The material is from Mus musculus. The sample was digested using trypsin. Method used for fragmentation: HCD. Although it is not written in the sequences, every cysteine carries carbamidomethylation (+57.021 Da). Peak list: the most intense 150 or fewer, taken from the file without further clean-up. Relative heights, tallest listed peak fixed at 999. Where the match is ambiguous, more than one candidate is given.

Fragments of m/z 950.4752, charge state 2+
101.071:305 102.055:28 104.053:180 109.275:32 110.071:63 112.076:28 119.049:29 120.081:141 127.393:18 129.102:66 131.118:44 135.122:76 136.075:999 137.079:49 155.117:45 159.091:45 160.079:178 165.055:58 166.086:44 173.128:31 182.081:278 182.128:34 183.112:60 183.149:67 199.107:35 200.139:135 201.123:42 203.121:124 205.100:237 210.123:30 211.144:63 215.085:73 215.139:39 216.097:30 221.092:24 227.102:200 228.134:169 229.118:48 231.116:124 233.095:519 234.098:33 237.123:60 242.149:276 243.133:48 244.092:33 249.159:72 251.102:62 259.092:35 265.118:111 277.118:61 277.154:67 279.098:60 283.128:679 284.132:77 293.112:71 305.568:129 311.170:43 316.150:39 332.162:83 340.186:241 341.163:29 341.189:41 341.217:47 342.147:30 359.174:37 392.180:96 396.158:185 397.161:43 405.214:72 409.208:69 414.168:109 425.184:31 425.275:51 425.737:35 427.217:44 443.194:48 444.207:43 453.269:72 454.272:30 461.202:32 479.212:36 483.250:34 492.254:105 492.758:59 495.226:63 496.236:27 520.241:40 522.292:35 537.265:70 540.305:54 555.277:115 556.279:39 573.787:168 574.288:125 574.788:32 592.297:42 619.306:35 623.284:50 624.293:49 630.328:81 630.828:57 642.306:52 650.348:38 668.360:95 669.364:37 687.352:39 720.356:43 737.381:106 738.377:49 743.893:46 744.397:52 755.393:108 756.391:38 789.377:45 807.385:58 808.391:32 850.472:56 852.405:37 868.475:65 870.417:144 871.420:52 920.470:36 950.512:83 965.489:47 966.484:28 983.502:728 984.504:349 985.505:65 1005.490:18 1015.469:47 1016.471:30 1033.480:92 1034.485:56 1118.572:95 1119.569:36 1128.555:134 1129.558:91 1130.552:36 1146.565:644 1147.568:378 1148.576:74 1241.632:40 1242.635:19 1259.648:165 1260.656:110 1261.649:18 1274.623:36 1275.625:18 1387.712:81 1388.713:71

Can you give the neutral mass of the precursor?
In daltons, 1898.936, from (m/z − 1.00728) × 2.

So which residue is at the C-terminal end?
Tyrosine (Y)

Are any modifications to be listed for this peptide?
No, there is none to report.

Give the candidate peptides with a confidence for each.
  IPELSQSLDYIQVMTY (confidence 98%)

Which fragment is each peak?
101.071 is imm(Q), 102.055 is imm(E), 104.053 is imm(M), 136.075 is imm(Y), 137.079 is imm(Y) M+1, 173.128 is internal-LS-CO, 182.081 is y1, 183.112 is internal-LS-H2O, 183.149 is a2, 199.107 is internal-PE-CO, 200.139 is internal-QV-CO, 201.123 is internal-LS, 203.121 is internal-VM-CO, 205.100 is internal-MT-CO, 211.144 is b2, 215.085 is internal-MT-H2O, 215.139 is internal-EL-CO, 216.097 is internal-SQ, 227.102 is internal-PE, 228.134 is internal-QV, 229.118 is internal-LD, 231.116 is internal-VM, 233.095 is internal-MT, 234.098 is internal-MT M+1, 242.149 is internal-IQ, 243.133 is internal-EL, 249.159 is internal-YI-CO, 251.102 is internal-DY-CO, 265.118 is y2-H2O, 277.154 is internal-YI, 279.098 is internal-DY, 283.128 is y2, 284.132 is y2 M+1, 316.150 is internal-SLD, 332.162 is internal-VMT, 340.186 is b3, 341.189 is b3 M+1, 341.217 is internal-IQV, 359.174 is internal-QVM, 392.180 is internal-LDY, 396.158 is y3-H2O, 397.161 is y3-H2O M+1, 405.214 is internal-YIQ, 414.168 is y3, 425.275 is a4, 427.217 is internal-PELS, 444.207 is internal-QSLD, 453.269 is b4, 454.272 is b4 M+1, 479.212 is internal-SLDY, 495.226 is y4-H2O, 520.241 is internal-DYIQ, 522.292 is b5-H2O, 540.305 is b5, 555.277 is internal-PELSQ, 556.279 is internal-PELSQ M+1, 623.284 is y5-H2O, 642.306 is internal-PELSQS, 650.348 is b6-H2O, 668.360 is b6, 669.364 is b6 M+1, 737.381 is b7-H2O, 755.393 is b7, 756.391 is b7 M+1, 850.472 is b8-H2O, 868.475 is b8, 965.489 is b9-H2O, 966.484 is b9-H2O M+1, 983.502 is b9, 984.504 is b9 M+1, 985.505 is b9 M+2, 1118.572 is a10, 1119.569 is a10 M+1, 1128.555 is b10-H2O, 1129.558 is b10-H2O M+1, 1130.552 is b10-H2O M+2, 1146.565 is b10, 1147.568 is b10 M+1, 1148.576 is b10 M+2, 1241.632 is b11-H2O, 1242.635 is b11-H2O M+1, 1259.648 is b11, 1260.656 is b11 M+1, 1261.649 is b11 M+2, 1387.712 is b12, 1388.713 is b12 M+1